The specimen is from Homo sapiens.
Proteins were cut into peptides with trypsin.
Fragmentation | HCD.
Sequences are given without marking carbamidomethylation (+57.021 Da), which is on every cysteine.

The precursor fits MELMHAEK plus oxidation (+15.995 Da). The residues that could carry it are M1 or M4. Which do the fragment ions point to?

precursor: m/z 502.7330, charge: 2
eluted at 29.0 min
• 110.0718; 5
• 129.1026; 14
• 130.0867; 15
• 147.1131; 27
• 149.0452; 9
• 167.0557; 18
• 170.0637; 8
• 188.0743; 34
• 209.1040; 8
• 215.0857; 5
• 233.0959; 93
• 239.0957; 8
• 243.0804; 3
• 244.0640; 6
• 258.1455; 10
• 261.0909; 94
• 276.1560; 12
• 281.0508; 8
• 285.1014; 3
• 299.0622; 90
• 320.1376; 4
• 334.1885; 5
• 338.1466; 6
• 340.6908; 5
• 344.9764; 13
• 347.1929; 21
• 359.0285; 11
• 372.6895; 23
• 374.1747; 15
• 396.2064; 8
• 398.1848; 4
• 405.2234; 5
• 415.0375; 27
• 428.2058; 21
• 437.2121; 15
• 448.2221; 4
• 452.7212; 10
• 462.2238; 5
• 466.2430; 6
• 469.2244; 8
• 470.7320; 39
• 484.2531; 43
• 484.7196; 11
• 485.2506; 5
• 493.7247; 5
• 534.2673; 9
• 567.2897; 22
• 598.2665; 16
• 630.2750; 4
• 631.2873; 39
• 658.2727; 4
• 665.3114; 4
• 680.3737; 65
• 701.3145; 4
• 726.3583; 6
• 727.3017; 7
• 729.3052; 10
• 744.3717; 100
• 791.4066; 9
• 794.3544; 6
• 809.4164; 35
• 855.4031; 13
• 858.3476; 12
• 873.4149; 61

M4 bears the modification, and the peptide is MELM[+15.9949]HAEK. When tested against b(2) at 261.0909, y(6) at 744.3717 and y(7) at 873.4149, the placement at M4 holds and the placement at M1 does not.

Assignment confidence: high, 99%
Peak labels:
mz,ion
110.0718,imm(H)
129.1026,y(1)-H2O
130.0867,y(1)-NH3
147.1131,y(1)
209.1040,internal HA
233.0959,a(2)
243.0804,b(2)-H2O
258.1455,y(2)-H2O
261.0909,b(2)
276.1560,y(2)
285.1014,internal M[+15.9949]H
320.1376,internal HAE-H2O
338.1466,internal HAE
340.6908,y(6)-CH4SO²⁺
347.1929,y(3)
372.6895,y(6)²⁺
374.1747,b(3)
398.1848,internal LM[+15.9949]H
428.2058,y(7)-H2O²⁺
437.2121,y(7)²⁺
466.2430,y(4)-H2O
469.2244,internal LM[+15.9949]HA
470.7320,prec-CH4SO²⁺
484.2531,y(4)
493.7247,prec-H2O²⁺
567.2897,y(5)-CH4SO
630.2750,a(5)
631.2873,y(5)
658.2727,b(5)
665.3114,b(6)-CH4SO
680.3737,y(6)-CH4SO
701.3145,a(6)
726.3583,y(6)-H2O
729.3052,b(6)
744.3717,y(6)
794.3544,b(7)-CH4SO
809.4164,y(7)-CH4SO
855.4031,y(7)-H2O
858.3476,b(7)
873.4149,y(7)